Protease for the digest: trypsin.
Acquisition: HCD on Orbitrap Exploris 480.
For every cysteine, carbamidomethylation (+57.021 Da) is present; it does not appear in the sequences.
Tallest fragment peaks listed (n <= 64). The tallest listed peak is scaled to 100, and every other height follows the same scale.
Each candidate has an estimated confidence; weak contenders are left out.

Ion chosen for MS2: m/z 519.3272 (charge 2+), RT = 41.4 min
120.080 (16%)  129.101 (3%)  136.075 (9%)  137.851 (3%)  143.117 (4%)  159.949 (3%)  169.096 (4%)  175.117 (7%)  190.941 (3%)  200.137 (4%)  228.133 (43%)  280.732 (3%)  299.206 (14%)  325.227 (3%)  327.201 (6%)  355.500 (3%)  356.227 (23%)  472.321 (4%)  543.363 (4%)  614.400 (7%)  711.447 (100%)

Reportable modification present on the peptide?
Nope.

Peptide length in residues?
11 residues.

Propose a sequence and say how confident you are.
#1 GGLVPAALLAR - confident

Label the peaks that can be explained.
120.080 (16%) [?]  129.101 (3%) [?]  136.075 (9%) [?]  137.851 (3%) [?]  143.117 (4%) [?]  159.949 (3%) [?]  169.096 (4%) [int. PA]  175.117 (7%) [y1]  190.941 (3%) [?]  200.137 (4%) [a3]  228.133 (43%) [b3]  280.732 (3%) [?]  299.206 (14%) [a4]  325.227 (3%) [?]  327.201 (6%) [b4]  355.500 (3%) [?]  356.227 (23%) [y7²⁺]  472.321 (4%) [y4]  543.363 (4%) [y5]  614.400 (7%) [y6]  711.447 (100%) [y7]

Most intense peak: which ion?
The peak at m/z 711.447 belongs to y7, i.e. the last 7 residues (PAALLAR), charge 1+.